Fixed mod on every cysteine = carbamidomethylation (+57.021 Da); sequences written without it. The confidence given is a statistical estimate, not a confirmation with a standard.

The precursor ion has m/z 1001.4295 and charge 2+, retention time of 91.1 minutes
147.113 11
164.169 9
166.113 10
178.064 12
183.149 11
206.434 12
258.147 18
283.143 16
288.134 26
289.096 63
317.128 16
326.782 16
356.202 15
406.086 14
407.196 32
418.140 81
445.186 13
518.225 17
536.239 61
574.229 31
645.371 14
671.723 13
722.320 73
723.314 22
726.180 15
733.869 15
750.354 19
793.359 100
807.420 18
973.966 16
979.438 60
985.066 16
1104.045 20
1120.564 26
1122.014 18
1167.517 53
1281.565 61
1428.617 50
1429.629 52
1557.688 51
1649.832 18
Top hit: (carb)-ICQEFNSTWAWEMEK
Posterior probability: 99%
Chemical formula: C88H124N22O28S2
Theoretical neutral mass: 2000.8397 Da
Mass error: +2.4 ppm
Explained intensity: 72%
Bonds covered: 11 of 14
Source protein: Remodeling and spacing factor 1 (RSF1, Q96T23)
Residues the ladder does not order: I1-C2, S7-T8, M13-E14
Ion assignments: 147.113 = y1, 258.147 = y2-H2O, 288.134 = TW internal, 289.096 = CQ internal, 317.128 = b2, 407.196 = y3, 418.140 = CQE internal, 445.186 = b3, 518.225 = y4-H2O, 536.239 = y4, 574.229 = b4, 722.320 = y5, 793.359 = y6, 979.438 = y7, 1167.517 = y9, 1281.565 = y10, 1428.617 = y11, 1429.629 = y11 M+1, 1557.688 = y12

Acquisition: The sample originates from Homo sapiens. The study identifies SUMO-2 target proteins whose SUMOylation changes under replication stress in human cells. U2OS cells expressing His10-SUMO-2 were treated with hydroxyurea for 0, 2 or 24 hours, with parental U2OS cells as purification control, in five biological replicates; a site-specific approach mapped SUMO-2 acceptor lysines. Recorded for this sample: strain: U2OS; treatment: untreated; time: 0 h; extract: His10-SUMO-2 conjugate purification (denaturing). Digested with trypsin. Peptide fragmentation: HCD.